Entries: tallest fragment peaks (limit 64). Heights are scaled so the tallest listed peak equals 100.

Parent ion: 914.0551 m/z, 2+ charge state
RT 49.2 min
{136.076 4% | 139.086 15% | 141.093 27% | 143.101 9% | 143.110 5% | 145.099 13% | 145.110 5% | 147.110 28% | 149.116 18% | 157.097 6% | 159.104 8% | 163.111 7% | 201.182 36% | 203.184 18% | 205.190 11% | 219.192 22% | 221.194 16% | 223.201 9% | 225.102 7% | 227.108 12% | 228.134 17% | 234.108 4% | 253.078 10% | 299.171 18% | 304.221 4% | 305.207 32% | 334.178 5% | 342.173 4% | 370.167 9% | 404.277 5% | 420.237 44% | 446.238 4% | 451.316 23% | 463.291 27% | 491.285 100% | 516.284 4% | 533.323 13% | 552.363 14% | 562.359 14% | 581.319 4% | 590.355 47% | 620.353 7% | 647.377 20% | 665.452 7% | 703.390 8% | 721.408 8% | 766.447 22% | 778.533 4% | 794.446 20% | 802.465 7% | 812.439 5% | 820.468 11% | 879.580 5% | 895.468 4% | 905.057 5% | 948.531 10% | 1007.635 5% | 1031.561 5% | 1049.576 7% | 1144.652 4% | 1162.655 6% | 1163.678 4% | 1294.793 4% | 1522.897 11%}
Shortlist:
* [iTRAQ8plex]-DLSTVQTLLTK[iTRAQ8plex] (very strong, 99%)
PTMs: an iTRAQ 8-plex tag on the N-terminus and an iTRAQ 8-plex tag on K11
Formula: C67[13C]14H143N19[15N]2O25
Monoisotopic mass: 1826.0974 Da
Cleavages seen: 10 of 10
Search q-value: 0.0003
Source protein: Spectrin alpha chain (C7M84_018870, A0A3R7LUE4)
Residues: 1955-1965
Order not shown by the fragments: none
Peaks accounted for: 420.237: b1; 451.316: y1; 533.323: b2; 552.363: y2; 620.353: b3; 665.452: y3; 703.390: b4-H2O; 721.408: b4; 778.533: y4; 802.465: b5-H2O; 820.468: b5; 879.580: y5; 905.057: precursor-H2O²⁺; 948.531: b6; 1007.635: y6; 1031.561: b7-H2O; 1049.576: b7; 1144.652: b8-H2O; 1162.655: b8; 1294.793: y9

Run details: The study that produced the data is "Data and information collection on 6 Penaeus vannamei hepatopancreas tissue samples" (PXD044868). Species sampled: Penaeus vannamei. Sample details: material: hepatopancreas; treatment: white spot syndrome virus infection; time: 12 h post infection. The proteins had been digested by trypsin. The instrument used was Q Exactive HF.